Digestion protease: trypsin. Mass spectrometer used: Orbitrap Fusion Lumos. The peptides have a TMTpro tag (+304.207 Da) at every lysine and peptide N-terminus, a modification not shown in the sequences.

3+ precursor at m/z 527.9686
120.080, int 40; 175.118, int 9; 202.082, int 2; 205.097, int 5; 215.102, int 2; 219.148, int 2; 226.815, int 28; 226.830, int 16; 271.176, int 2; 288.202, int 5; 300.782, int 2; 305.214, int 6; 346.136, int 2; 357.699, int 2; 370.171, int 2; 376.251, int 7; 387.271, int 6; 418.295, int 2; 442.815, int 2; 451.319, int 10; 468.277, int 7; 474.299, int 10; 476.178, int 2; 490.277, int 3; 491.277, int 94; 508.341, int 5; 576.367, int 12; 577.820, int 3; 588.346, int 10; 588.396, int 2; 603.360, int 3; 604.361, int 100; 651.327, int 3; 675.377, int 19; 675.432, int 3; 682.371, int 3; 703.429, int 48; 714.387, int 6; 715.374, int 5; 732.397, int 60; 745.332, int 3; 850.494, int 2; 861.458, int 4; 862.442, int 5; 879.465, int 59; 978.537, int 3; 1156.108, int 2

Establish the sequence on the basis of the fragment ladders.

The precursor sits at m/z 527.9686 with charge 3+, so the neutral mass is 1580.884 Da.

y ladder, read from the C-terminal end, beginning with water plus a proton (19.018):
y1 175.118: +156.100 = R
y2 288.202: +113.084 = L/I
y3 387.271: +99.069 = V
y4 474.299: +87.028 = S
y5 588.346: +114.047 = N
y6 675.377: +87.031 = S
y7 732.397: +57.020 = G
y8 879.465: +147.068 = F
y9 978.537: +99.072 = V
End of the y ladder to MH+: 603.35 = maybe L/I + W, after taking off the terminal +304.21; order not shown

b series, reading in from the N-terminus, initial value a proton (1.007):
b1 376.251: +375.244 = A with the terminal +304.21
b2 491.277: +115.026 = D
b3 604.361: +113.084 = L/I
b4 703.429: +99.068 = V
b5 850.494: +147.065 = F

Assigned peptide ADLVFGSNSVLR, theoretical mass 1580.885 Da. Caveat: nothing in these steps tells L from I.

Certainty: 0.99
Annotation:
175.118: y1
288.202: y2
387.271: y3
474.299: y4
588.346: y5
675.377: y6
732.397: y7
879.465: y8
978.537: y9
376.251: b1
491.277: b2
604.361: b3
703.429: b4
850.494: b5
271.176: y2-NH3
714.387: y7-H2O
715.374: y7-NH3
357.699: y7-H2O++
861.458: y8-H2O
862.442: y8-NH3
576.367: a3
675.432: a4
202.082: internal SN
205.097: internal FG
346.136: internal GSNS
120.080: immonium F
305.214: cleaved tag